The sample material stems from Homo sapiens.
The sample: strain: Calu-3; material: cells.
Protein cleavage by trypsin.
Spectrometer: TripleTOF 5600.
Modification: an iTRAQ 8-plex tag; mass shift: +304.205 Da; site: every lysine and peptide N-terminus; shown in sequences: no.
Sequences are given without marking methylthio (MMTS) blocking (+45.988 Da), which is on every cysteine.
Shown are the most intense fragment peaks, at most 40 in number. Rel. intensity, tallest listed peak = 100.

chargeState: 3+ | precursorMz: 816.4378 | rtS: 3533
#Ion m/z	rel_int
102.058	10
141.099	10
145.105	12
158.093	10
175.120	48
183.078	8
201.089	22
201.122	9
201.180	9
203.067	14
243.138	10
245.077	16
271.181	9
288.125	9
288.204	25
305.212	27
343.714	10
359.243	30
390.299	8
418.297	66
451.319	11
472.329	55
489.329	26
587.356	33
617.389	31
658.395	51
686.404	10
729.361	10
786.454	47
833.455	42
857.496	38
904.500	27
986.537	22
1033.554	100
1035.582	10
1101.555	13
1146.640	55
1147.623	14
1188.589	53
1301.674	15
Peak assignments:
175.120	y(1)
288.204	y(2)
359.243	y(3)
472.329	y(4)
587.356	y(5)
658.395	y(6)
786.454	y(7)
857.496	y(8)
986.537	y(9)
1101.555	y(10)
1188.589	y(11)
1301.674	y(12)
418.297	b(1)
489.329	b(2)
617.389	b(3)
833.455	b(5)
904.500	b(6)
1033.554	b(7)
1146.640	b(8)
158.093	y(1)-17
271.181	y(2)-17
686.404	b(4)-18
390.299	a(1)
183.078	internal EA-18
201.089	internal EA
203.067	internal SD
243.138	internal EL
245.077	internal DE
Peptide call: IAQSEAELISDEAQADLALR, 99%
Modified residues: only the fixed ones | Chemical formula: C97[13C]7H175N28[15N]O38 | Mass error: +2.4 ppm | Intensity explained: 86% | Bond coverage: 18 of 19 | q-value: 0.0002 | Protein match: Unconventional myosin-VI (MYO6, Q9UM54) | Residues: 1016-1035 | Organism: Homo sapiens | Stretches of unproven order: S4-E5